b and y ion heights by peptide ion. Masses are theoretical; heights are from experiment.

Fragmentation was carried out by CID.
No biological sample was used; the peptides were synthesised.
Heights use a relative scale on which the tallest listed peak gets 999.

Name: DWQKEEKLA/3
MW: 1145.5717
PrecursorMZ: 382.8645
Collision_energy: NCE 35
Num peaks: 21
166.121 33 y3^2+
203.139 17 y2
230.642 21 y4^2+
279.637 19 b4^2+
295.163 10 y5^2+
302.114 194 b2
331.234 20 y3
408.680 31 b6^2+
423.240 999 y7^2+
430.172 14 b3
460.277 53 y4
472.727 12 b7^2+
516.280 93 y8^2+
529.269 83 b8^2+
558.267 3 b4
589.319 33 y5
687.310 2 b5
717.414 2 y6
816.352 1 b6
845.473 1 y7
944.447 1 b7

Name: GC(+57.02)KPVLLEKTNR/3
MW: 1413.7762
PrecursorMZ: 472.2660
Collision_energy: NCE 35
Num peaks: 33
145.085 1 y2^2+
173.581 2 b3^2+
175.119 21 y1
195.608 3 y3^2+
218.059 77 b2
222.107 8 b4^2+
259.656 47 y4^2+
271.641 9 b5^2+
289.162 40 y2
324.177 25 y5^2+
328.183 19 b6^2+
346.154 20 b3
390.210 253 y3
437.261 99 y7^2+
449.247 8 b8^2+
486.795 22 y8^2+
513.294 13 b9^2+
518.305 207 y4
535.322 999 y9^2+
542.276 38 b5
563.818 8 b10^2+
599.369 538 y10^2+
620.840 14 b11^2+
647.347 227 y5
655.360 119 b6
679.385 4 y11^2+
760.431 83 y6
768.444 55 b7
873.515 48 y7
897.486 54 b8
972.584 9 y8
1025.581 1 b9
1069.636 6 y9

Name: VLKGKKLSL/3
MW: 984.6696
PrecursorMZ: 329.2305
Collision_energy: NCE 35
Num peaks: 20
132.102 10 y1
171.131 1 b3^2+
213.160 29 b2
219.134 5 y2
263.689 5 b5^2+
294.708 1 y5^2+
323.218 117 y6^2+
332.218 1 y3
341.255 1 b3
384.279 8 b7^2+
387.266 354 y7^2+
398.276 1 b4
427.795 36 b8^2+
443.808 999 y8^2+
460.313 6 y4
526.371 1 b5
588.408 1 y5
645.429 21 y6
654.466 1 b6
773.524 1 y7

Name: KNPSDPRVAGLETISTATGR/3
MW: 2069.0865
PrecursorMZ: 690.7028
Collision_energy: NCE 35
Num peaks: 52
214.119 1 b4^2+
232.140 3 y2
243.145 15 b2
253.140 1 y5^2+
320.158 1 b6^2+
333.188 2 y3
340.198 3 b3
353.198 5 y7^2+
398.209 3 b7^2+
404.225 7 y4
427.230 4 b4
447.743 5 b8^2+
468.243 1 y9^2+
505.273 10 y5
511.773 9 b10^2+
542.257 447 b5
553.296 10 y11^2+
568.315 13 b11^2+
592.305 33 y6
632.836 21 b12^2+
638.349 10 y13^2+
639.310 11 b6
683.360 11 b13^2+
705.389 12 y7
716.399 9 y14^2+
739.902 15 b14^2+
764.926 999 y15^2+
783.418 9 b15^2+
795.411 7 b7
806.437 27 y8
822.439 13 y16^2+
833.942 39 b16^2+
865.955 13 y17^2+
869.460 12 b17^2+
894.479 15 b8
914.482 268 y18^2+
919.984 4 b18^2+
935.479 18 y9
948.495 28 b19^2+
965.516 4 b9
971.503 198 y19^2+
1022.538 6 b10
1048.563 4 y10
1105.585 5 y11
1135.622 3 b11
1176.622 2 y12
1264.664 1 b12
1275.690 2 y13
1365.712 1 b13
1528.844 1 y15
1565.828 1 b15
1737.913 1 b17

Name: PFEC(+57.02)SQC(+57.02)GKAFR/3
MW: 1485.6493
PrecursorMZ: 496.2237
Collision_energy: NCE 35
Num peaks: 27
175.119 21 y1
197.116 1 y3^2+
245.128 123 b2
261.163 2 y4^2+
289.674 8 y5^2+
322.187 29 y2
369.689 38 y6^2+
374.171 56 b3
393.224 88 y3
433.719 13 y7^2+
477.235 106 y8^2+
521.319 17 y4
534.202 20 b4
547.723 4 b9^2+
557.250 333 y9^2+
578.341 69 y5
583.242 7 b10^2+
621.771 999 y10^2+
656.776 6 b11^2+
695.306 705 y11^2+
738.372 48 y6
749.292 17 b6
866.430 9 y7
909.323 3 b7
953.462 13 y8
966.344 1 b8
1113.493 4 y9

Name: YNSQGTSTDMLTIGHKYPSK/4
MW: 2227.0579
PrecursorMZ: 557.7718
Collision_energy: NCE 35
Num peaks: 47
166.102 6 y3^2+
208.123 8 y5^3+
234.145 13 y2
253.810 42 y6^3+
278.114 295 b2
310.512 178 y8^3+
331.198 75 y3
344.194 44 y9^3+
365.146 105 b3
380.211 58 y6^2+
381.889 146 y10^3+
425.569 196 y11^3+
463.911 214 y12^3+
465.264 206 y8^2+
493.204 280 b4
494.261 152 y4
497.594 331 y13^3+
515.788 518 y9^2+
526.605 481 y14^3+
550.226 118 b5
560.287 14 y15^3+
572.330 322 y10^2+
578.942 84 b16^3+
579.294 84 y16^3+
621.980 393 y17^3+
622.356 393 y5
633.297 299 b17^3+
637.850 558 y11^2+
650.991 779 y18^3+
651.273 779 b6
689.005 142 y19^3+
695.363 999 y12^2+
738.305 141 b7
745.887 325 y13^2+
759.415 85 y6
789.403 598 y14^2+
816.436 31 y7
839.353 78 b8
839.927 78 y15^2+
868.438 220 y16^2+
929.520 8 y8
932.467 17 y17^2+
949.441 10 b17^2+
954.380 96 b9
1041.484 10 b19^2+
1085.420 22 b10
1299.552 2 b12

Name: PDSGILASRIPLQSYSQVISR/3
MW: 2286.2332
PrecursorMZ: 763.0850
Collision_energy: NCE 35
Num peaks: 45
262.151 18 y2
300.119 40 b3
345.201 3 y6^2+
357.140 24 b4
375.235 22 y3
449.243 99 b9^2+
470.225 102 b5
470.248 102 y8^2+
474.303 28 y4
505.785 60 b10^2+
534.278 19 y9^2+
554.311 24 b11^2+
583.309 83 b6
602.362 49 y5
610.854 41 b12^2+
639.346 219 y11^2+
654.346 79 b7
674.883 52 b13^2+
689.394 125 y6
695.888 80 y12^2+
718.399 61 b14^2+
741.378 44 b8
773.939 90 y13^2+
799.930 40 b15^2+
817.455 296 y14^2+
843.446 28 b16^2+
852.973 386 y15^2+
897.479 62 b9
907.476 23 b17^2+
909.515 999 y16^2+
939.489 110 y8
957.010 47 b18^2+
994.568 121 y18^2+
1010.563 151 b10
1013.552 57 b19^2+
1057.068 26 b20^2+
1067.548 63 y9
1107.616 5 b11
1180.632 16 y10
1220.700 19 b12
1277.685 72 y11
1348.758 4 b13
1390.769 4 y12
1435.790 2 b14
1685.886 2 b16

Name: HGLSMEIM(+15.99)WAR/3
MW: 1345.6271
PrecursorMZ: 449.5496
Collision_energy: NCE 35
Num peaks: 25
175.119 163 y1
195.088 8 b2
198.106 12 b4^2+
246.156 166 y2
290.139 264 y4^2+
308.172 92 b3
328.147 140 b6^2+
346.681 490 y5^2+
384.689 705 b7^2+
395.204 131 b4
411.202 106 y6^2+
432.235 999 y3
458.207 179 b8^2+
476.723 34 y7^2+
520.239 42 y8^2+
526.244 402 b5
551.246 322 b9^2+
579.271 903 y4
586.765 230 b10^2+
605.291 21 y10^2+
655.287 837 b6
692.355 168 y5
768.371 163 b7
821.397 39 y6
915.406 32 b8

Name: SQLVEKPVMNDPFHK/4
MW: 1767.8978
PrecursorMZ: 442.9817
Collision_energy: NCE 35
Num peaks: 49
142.589 1 y2^2+
144.418 1 y3^3+
147.113 20 y1
215.111 10 y5^3+
216.098 122 b2
216.124 122 y3^2+
253.126 3 y6^3+
264.650 122 y4^2+
284.172 15 y2
322.164 11 y5^2+
329.182 47 b3
329.829 31 y8^3+
343.198 12 b6^2+
362.180 53 y9^3+
379.185 18 y6^2+
391.724 28 b7^2+
404.878 21 y10^3+
428.250 51 b4
431.240 48 y3
441.258 1 b8^2+
447.892 2 y11^3+
480.915 198 y12^3+
494.239 166 y8^2+
506.778 81 b9^2+
518.610 999 y13^3+
528.293 46 y4
541.605 37 b14^3+
542.766 88 y9^2+
557.293 48 b5
561.296 18 y14^3+
563.800 99 b10^2+
606.813 20 y10^2+
621.313 31 b11^2+
643.320 14 y5
669.840 4 b12^2+
671.335 112 y11^2+
685.388 13 b6
720.869 24 y12^2+
743.374 1 b13^2+
757.363 14 y6
777.411 3 y13^2+
782.441 1 b7
811.903 1 b14^2+
841.440 4 y14^2+
881.509 3 b8
888.403 2 y7
987.472 1 y8
1012.550 1 b9
1084.524 4 y9

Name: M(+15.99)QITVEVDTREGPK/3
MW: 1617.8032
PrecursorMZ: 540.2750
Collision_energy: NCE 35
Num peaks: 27
244.166 22 y2
276.101 124 b2
301.187 37 y3
344.193 312 y6^2+
389.185 114 b3
430.230 32 y4
451.241 158 y8^2+
490.233 42 b4
515.762 176 y9^2+
565.296 85 y10^2+
586.331 14 y5
589.301 27 b5
595.298 33 b10^2+
615.820 944 y11^2+
659.819 25 b11^2+
672.362 999 y12^2+
687.378 59 y6
688.330 52 b12^2+
718.344 46 b6
736.391 149 y13^2+
736.856 149 b13^2+
802.405 25 y7
817.412 14 b7
901.474 12 y8
932.439 57 b8
1030.516 8 y9
1033.487 1 b9

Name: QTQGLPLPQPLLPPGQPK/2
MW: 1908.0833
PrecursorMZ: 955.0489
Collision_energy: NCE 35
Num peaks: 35
358.172 6 b3
372.224 7 y3
415.194 8 b4
429.246 10 y4
473.790 3 y9^2+
526.298 25 y5
528.278 122 b5
537.819 1 y10^2+
586.345 71 y11^2+
623.351 999 y6
625.330 74 b6
691.414 135 y13^2+
736.435 77 y7
738.414 106 b7
747.956 11 y14^2+
776.466 19 y15^2+
835.467 6 b8
840.496 68 y16^2+
849.519 3 y8
946.572 528 y9
963.526 14 b9
1060.579 2 b10
1074.631 6 y10
1171.683 456 y11
1173.663 159 b11
1284.767 15 y12
1286.747 400 b12
1381.820 683 y13
1383.799 310 b13
1494.904 8 y14
1537.874 3 b15
1551.926 19 y15
1665.932 29 b16
1762.985 1 b17
1781.032 1 y17

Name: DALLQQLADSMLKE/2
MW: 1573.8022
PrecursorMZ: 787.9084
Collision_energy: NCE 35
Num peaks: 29
276.155 236 y2
300.155 200 b3
389.239 149 y3
397.192 17 y7^2+
413.239 172 b4
453.734 13 y8^2+
520.280 105 y4
541.298 110 b5
581.792 26 y10^2+
607.312 275 y5
638.334 95 y11^2+
669.357 139 b6
694.876 165 y12^2+
714.382 457 b13^2+
722.339 360 y6
730.395 177 y13^2+
782.441 4 b7
793.376 71 y7
853.478 297 b8
906.460 192 y8
968.505 206 b9
1034.519 282 y9
1055.537 144 b10
1162.577 313 y10
1186.577 337 b11
1275.661 147 y11
1299.661 999 b12
1388.745 12 y12
1427.756 296 b13

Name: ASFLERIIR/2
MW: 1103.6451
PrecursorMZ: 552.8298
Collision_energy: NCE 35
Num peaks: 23
159.076 6 b2
175.119 320 y1
279.198 510 y4^2+
288.203 335 y2
306.145 67 b3
343.719 24 y5^2+
352.690 16 b6^2+
400.261 71 y6^2+
401.287 274 y3
409.232 10 b7^2+
419.229 31 b4
465.774 260 b8^2+
473.795 186 y7^2+
517.311 103 y8^2+
548.271 1 b5
557.388 50 y4
686.431 60 y5
704.373 181 b6
799.515 54 y6
817.457 271 b7
930.541 999 b8
946.583 13 y7
1033.615 2 y8